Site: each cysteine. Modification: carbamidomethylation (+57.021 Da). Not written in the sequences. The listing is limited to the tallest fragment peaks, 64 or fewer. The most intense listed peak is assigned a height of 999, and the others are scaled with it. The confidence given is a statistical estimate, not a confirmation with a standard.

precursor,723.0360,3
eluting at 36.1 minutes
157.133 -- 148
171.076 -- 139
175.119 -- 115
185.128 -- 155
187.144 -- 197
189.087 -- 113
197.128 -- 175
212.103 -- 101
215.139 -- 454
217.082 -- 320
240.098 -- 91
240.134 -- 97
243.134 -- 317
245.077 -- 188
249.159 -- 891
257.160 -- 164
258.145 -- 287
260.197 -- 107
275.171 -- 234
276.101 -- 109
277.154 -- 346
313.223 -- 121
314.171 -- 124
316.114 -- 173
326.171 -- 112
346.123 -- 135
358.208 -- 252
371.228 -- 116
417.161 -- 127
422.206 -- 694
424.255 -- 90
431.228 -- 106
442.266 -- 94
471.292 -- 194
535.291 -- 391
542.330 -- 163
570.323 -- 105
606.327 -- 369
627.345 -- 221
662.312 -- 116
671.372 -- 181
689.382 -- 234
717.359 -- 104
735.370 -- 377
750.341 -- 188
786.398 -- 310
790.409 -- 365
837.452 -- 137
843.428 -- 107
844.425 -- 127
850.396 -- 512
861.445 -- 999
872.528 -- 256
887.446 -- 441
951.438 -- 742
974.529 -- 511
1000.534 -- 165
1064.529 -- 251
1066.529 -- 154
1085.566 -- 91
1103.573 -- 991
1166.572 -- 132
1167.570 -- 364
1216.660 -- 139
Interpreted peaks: 275.171: y2 +QK, 422.206: y3 +M[Oxidation], 535.291: y4 +L, 606.327: y5 +A, 735.370: y6 +E, 850.396: y7 +D, 951.438: y8 +T, 1064.529: y9 +I, 313.223: b3 +KAI, 442.266: b4 +E, 570.323: b5 +Q, 627.345: b6 +G, 790.409: b7 +Y, 861.445: b8 +A, 431.228: b8++, 974.529: b9 +L, 1103.573: b10 +E, 1216.660: b11 +I, 257.160: y2-H2O, 258.145: y2-NH3, 358.208: y3-CH4SO, 471.292: y4-CH4SO, 671.372: y6-CH4SO, 786.398: y7-CH4SO, 887.446: y8-CH4SO, 1000.534: y9-CH4SO, 424.255: b4-H2O, 277.154: b5-NH3++, 843.428: b8-H2O, 844.425: b8-NH3, 1085.566: b10-H2O, 542.330: a5, 717.359: parent-NH3+++, 157.133: internal AI-CO, 185.128: internal AI, 187.144: internal IT-CO, 189.087: internal TD-CO, 197.128: internal IT-H2O, 215.139: internal IT, 217.082: internal TD, 243.134: internal IE, 245.077: internal DE, 276.101: internal M[Oxidation]Q, 314.171: internal AIE, 316.114: internal DEA, 346.123: internal TDE, 417.161: internal TDEA
Shortlist:
1. KAIEQGYALEITDEALM[Oxidation]QK | firm, 99%
Calculated mass: 2166.0878 Da
Precursor mass error: -0.8 ppm
Share of listed intensity explained: 79%
Order taken from the database: K1-I3, Q18-K19

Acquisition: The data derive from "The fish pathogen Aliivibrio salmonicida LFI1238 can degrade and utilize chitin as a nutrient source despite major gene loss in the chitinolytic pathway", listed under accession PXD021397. The analysed material came from Aliivibrio salmonicida LFI1238. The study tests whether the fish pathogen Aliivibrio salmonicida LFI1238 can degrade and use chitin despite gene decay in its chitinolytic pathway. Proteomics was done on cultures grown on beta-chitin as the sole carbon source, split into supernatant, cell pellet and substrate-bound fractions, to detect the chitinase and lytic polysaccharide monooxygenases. Recorded for this sample: strain: LFI1238; medium: minimal medium with 1% beta-chitin as sole carbon source; time: mid-exponential phase. The peptides come from proteins digested with trypsin. Instrument: Q Exactive (fragmentation by HCD).